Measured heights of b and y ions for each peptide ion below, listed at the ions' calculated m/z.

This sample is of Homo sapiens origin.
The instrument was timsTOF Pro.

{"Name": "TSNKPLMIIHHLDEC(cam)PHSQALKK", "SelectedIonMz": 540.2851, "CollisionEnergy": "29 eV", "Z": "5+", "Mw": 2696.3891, "MZ": [275.208, 388.292, 431.225, 454.769, 459.329, 528.278, 534.785, 568.318, 587.388, 599.306, 641.362, 656.819, 674.420, 713.361, 750.903, 772.402, 781.891, 811.478, 850.420, 906.962, 908.531, 1029.025, 1155.560, 1425.715], "ab": [57.3, 33.6, 20.9, 86.4, 93.7, 20.9, 22.7, 44.6, 53.6, 72.7, 71.8, 33.6, 34.5, 100.0, 79.1, 33.6, 35.4, 21.8, 44.6, 59.1, 18.2, 40.9, 21.8, 40.0], "assignment": ["y2", "y3", "b4", "y8++", "y4", "b5", "y9++", "b10++", "y5", "y10++", "b6", "y11++", "y6", "y12++", "b13++", "b7", "y13++", "y7", "y14++", "y15++", "y8", "y17++", "b20++", "y12"]}

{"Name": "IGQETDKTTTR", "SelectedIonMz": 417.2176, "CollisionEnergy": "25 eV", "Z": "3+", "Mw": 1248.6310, "MZ": [276.167, 377.214, 411.719, 476.241, 478.262, 540.270, 568.781, 606.357, 721.384, 822.432, 951.474], "ab": [29.5, 63.6, 42.0, 11.4, 12.5, 50.0, 100.0, 56.8, 13.6, 79.5, 12.5], "assignment": ["y2", "y3", "y7++", "y8++", "y4", "y9++", "y10++", "y5", "y6", "y7", "y8"]}

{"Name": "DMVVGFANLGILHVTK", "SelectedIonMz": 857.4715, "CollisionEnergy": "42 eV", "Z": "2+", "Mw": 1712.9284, "MZ": [247.075, 248.160, 346.143, 347.229, 445.212, 484.288, 502.233, 597.372, 649.301, 710.456, 720.339, 767.477, 834.381, 880.561, 947.466, 994.604, 1004.487, 1065.641, 1212.710, 1230.655, 1269.731, 1367.714, 1368.800, 1467.868], "ab": [70.4, 44.0, 86.4, 54.4, 90.4, 68.8, 24.8, 50.4, 23.2, 43.2, 49.6, 100.0, 44.0, 40.8, 18.4, 58.4, 9.6, 10.4, 54.4, 19.2, 29.6, 8.0, 20.0, 35.2], "assignment": ["b2", "y2", "b3", "y3", "b4", "y4", "b5", "y5", "b6", "y6", "b7", "y7", "b8", "y8", "b9", "y9", "b10", "y10", "y11", "b12", "y12", "b13", "y13", "y14"]}

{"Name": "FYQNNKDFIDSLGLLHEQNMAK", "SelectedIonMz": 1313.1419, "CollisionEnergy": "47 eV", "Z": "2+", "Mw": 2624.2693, "MZ": [311.139, 463.233, 553.241, 591.292, 720.334, 857.393, 910.405, 970.477, 1057.474, 1285.585, 1340.699], "ab": [100.0, 12.2, 12.2, 30.5, 12.2, 48.8, 15.9, 52.4, 68.3, 65.9, 51.2], "assignment": ["b2", "y4", "b4", "y5", "y6", "y7", "b7", "y8", "b8", "b10", "y12"]}

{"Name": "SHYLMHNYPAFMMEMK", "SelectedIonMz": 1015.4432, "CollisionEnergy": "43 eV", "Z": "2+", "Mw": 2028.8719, "MZ": [278.153, 388.162, 407.196, 501.246, 538.236, 632.286, 669.277, 769.345, 816.345, 883.388, 887.382, 984.435, 1046.451, 1398.600], "ab": [60.0, 41.1, 76.7, 100.0, 57.8, 72.2, 26.7, 62.2, 54.4, 13.3, 25.6, 12.2, 22.2, 12.2], "assignment": ["y2", "b3", "y3", "b4", "y4", "b5", "y5", "b6", "y6", "b7", "y7", "y8", "b8", "y11"]}

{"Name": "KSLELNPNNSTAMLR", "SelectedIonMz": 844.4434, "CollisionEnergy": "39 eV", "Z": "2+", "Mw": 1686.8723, "MZ": [458.261, 490.281, 571.345, 678.360, 685.388, 906.446, 1003.499, 1117.542, 1230.626], "ab": [57.1, 29.9, 58.4, 100.0, 67.5, 46.8, 74.0, 52.0, 13.0], "assignment": ["b4", "y4", "b5", "y6", "b6", "y8", "y9", "y10", "y11"]}

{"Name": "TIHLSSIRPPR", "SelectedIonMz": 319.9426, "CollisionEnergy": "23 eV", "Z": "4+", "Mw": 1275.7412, "MZ": [263.166, 272.172, 319.708, 352.198, 363.224, 369.224, 406.741, 463.283, 465.282, 525.326, 531.812, 638.410, 725.442, 752.430, 812.474], "ab": [57.1, 98.9, 70.3, 74.7, 75.8, 64.8, 56.1, 100.0, 12.1, 59.3, 57.1, 29.7, 12.1, 30.8, 12.1], "assignment": ["y4++", "y2", "y5++", "b3", "y6++", "y3", "y7++", "y8++", "b4", "y4", "y9++", "y5", "y6", "b7", "y7"]}

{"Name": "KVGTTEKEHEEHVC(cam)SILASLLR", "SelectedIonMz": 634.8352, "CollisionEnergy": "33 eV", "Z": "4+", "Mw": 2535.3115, "MZ": [288.203, 488.319, 559.356, 634.810, 634.861, 672.440, 703.339, 744.425, 752.873, 785.524, 872.556, 873.468, 932.947, 1025.523, 1032.587], "ab": [14.1, 87.2, 56.4, 39.7, 55.1, 100.0, 57.7, 25.6, 75.6, 29.5, 29.5, 42.3, 29.5, 14.1, 56.4], "assignment": ["y2", "y4", "y5", "b11++", "y11++", "y6", "b12++", "b7", "b13++", "y7", "y8", "b8", "b16++", "y17++", "y9"]}

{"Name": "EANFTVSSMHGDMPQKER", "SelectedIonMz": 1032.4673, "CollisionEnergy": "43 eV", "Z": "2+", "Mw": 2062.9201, "MZ": [304.162, 432.257, 560.315, 563.246, 657.368, 749.346, 788.408, 960.457, 967.419, 1097.516, 1104.478, 1228.556, 1402.620, 1407.567, 1501.689], "ab": [46.7, 14.1, 100.0, 52.2, 65.2, 57.6, 38.0, 25.0, 62.0, 22.8, 42.4, 10.9, 21.7, 60.9, 25.0], "assignment": ["y2", "y3", "y4", "b5", "y5", "b7", "y6", "y8", "b9", "y9", "b10", "y10", "y12", "b13", "y13"]}

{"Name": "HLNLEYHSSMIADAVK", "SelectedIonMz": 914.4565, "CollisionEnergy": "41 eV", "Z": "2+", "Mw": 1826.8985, "MZ": [246.181, 251.150, 317.218, 365.193, 432.245, 478.277, 503.282, 607.320, 616.366, 747.407, 770.383, 834.439, 907.442, 921.471, 994.474, 1058.530, 1221.593, 1511.695], "ab": [12.3, 70.4, 12.3, 79.0, 88.9, 48.1, 12.3, 59.3, 13.6, 34.6, 48.1, 24.7, 67.9, 100.0, 40.7, 28.4, 25.9, 32.1], "assignment": ["y2", "b2", "y3", "b3", "y4", "b4", "y5", "b5", "y6", "y7", "b6", "y8", "b7", "y9", "b8", "y10", "y11", "b13"]}

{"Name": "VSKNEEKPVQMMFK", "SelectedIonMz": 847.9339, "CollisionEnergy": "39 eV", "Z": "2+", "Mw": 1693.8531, "MZ": [294.181, 315.203, 425.222, 429.246, 556.262, 558.288, 687.331, 783.389, 815.426, 880.442, 1008.537, 1011.547, 1137.579, 1139.605, 1266.622, 1270.646, 1380.665], "ab": [38.9, 36.1, 44.4, 34.3, 38.0, 32.4, 99.1, 35.2, 100.0, 47.2, 33.3, 30.6, 21.3, 36.1, 10.2, 20.4, 10.2], "assignment": ["y2", "b3", "y3", "b4", "y4", "b5", "b6", "y6", "b7", "y7", "y8", "b9", "y9", "b10", "y10", "b11", "y11"]}

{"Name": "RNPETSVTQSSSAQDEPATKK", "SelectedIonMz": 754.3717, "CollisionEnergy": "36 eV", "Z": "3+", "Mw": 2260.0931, "MZ": [275.208, 443.225, 458.740, 494.259, 497.247, 507.254, 544.345, 550.770, 581.291, 594.286, 598.294, 624.807, 673.321, 673.388, 685.326, 737.350, 784.395, 788.415, 794.864, 885.442, 916.473, 987.511, 995.982, 1013.501, 1074.543, 1100.533, 1161.575, 1187.565, 1248.607, 1274.597, 1376.665], "ab": [21.6, 100.0, 42.3, 70.3, 34.2, 57.7, 62.2, 21.6, 37.8, 23.4, 9.0, 39.6, 54.1, 40.6, 54.1, 51.4, 81.1, 69.4, 49.6, 42.3, 38.7, 35.1, 44.1, 21.6, 19.8, 62.2, 52.2, 18.9, 39.6, 45.0, 34.2], "assignment": ["y2", "b8++", "y8++", "y9++", "b4", "b9++", "y5", "b10++", "y11++", "b11++", "b5", "y12++", "b13++", "y6", "b6", "b14++", "b7", "y7", "b15++", "b8", "y8", "y9", "y19++", "b9", "y10", "b10", "y11", "b11", "y12", "b12", "y13"]}